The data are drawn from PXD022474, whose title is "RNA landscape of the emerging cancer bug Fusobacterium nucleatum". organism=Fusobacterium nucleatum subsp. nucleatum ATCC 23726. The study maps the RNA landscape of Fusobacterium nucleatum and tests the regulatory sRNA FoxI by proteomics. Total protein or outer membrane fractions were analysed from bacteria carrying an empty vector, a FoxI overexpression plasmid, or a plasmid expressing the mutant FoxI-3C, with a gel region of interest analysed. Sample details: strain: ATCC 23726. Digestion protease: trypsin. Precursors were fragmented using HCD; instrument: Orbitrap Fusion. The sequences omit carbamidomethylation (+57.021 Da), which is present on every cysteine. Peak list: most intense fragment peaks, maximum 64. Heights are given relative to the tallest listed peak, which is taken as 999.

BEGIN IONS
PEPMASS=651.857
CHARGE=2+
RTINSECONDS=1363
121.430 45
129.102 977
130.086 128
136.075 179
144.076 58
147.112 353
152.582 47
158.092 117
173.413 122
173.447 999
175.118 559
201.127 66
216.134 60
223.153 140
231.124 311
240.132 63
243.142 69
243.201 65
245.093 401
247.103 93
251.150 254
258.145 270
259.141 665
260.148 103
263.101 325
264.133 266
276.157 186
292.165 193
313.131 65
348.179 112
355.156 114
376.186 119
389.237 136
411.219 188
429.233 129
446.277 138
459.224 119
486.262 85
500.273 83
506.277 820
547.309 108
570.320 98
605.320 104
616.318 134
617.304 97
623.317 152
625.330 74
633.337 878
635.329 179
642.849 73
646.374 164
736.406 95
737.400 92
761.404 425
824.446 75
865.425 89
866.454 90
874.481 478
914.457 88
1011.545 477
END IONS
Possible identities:
#1 YKHLDVSALEK | firm
Chemical formula: C59H95N15O18 | Bond coverage: 9 of 10 | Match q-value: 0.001 | Taxon: Fusobacterium nucleatum | Order not shown by the fragments: S7-A8
Explained peaks:
* 129.102 = y1-18
* 130.086 = y1-17
* 136.075 = Imm-Y
* 147.112 = y1
* 258.145 = y2-18
* 276.157 = y2
* 292.165 = b2
* 389.237 = y3
* 411.219 = b3-18
* 429.233 = y8-17^2
* 506.277 = y9^2
* 547.309 = y5
* 570.320 = y10^2
* 642.849 = p-18^2
* 646.374 = y6
* 761.404 = y7
* 874.481 = y8
* 914.457 = b8
* 1011.545 = y9